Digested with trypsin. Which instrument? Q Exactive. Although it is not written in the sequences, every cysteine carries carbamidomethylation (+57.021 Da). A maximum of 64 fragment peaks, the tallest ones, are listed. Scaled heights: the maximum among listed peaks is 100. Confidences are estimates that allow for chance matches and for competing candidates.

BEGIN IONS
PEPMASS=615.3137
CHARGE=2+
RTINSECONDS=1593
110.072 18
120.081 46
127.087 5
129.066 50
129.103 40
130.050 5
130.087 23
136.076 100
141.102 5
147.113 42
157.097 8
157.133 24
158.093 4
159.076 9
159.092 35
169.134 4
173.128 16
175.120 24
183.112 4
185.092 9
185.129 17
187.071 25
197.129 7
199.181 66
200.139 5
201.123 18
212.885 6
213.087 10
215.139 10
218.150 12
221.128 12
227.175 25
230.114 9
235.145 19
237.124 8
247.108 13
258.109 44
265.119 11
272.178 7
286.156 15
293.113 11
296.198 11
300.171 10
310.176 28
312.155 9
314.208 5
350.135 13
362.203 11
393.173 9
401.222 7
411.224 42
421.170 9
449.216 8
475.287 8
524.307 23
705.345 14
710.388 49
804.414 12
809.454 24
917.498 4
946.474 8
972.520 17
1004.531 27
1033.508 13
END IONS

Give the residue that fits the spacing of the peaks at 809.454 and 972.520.
The difference is 163.066, which corresponds to tyrosine (Y), residue mass 163.063.

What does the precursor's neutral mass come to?
1228.613 Da; that is (m/z − 1.00728) times 2.

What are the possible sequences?
AGEYVWLTYK
Confidence: 99%

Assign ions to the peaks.
129.066: b2
129.103: y1-H2O
130.087: y1-NH3
136.076: imm(Y)
147.113: y1
159.076: GE-CO internal
159.092: imm(W)
187.071: GE internal
197.129: LT-H2O internal
215.139: LT internal
230.114: a3
237.124: TY-CO internal
247.108: TY-H2O internal
258.109: b3
265.119: TY internal
272.178: WL-CO internal
286.156: VW internal
293.113: EY internal
300.171: WL internal
310.176: y2
350.135: GEY internal
401.222: WLT internal
411.224: y3
421.170: b4
449.216: YVW internal
524.307: y4
710.388: y5
809.454: y6
972.520: y7

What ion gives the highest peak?
For m/z 136.076, the assignment is imm(Y): the immonium ion of tyrosine.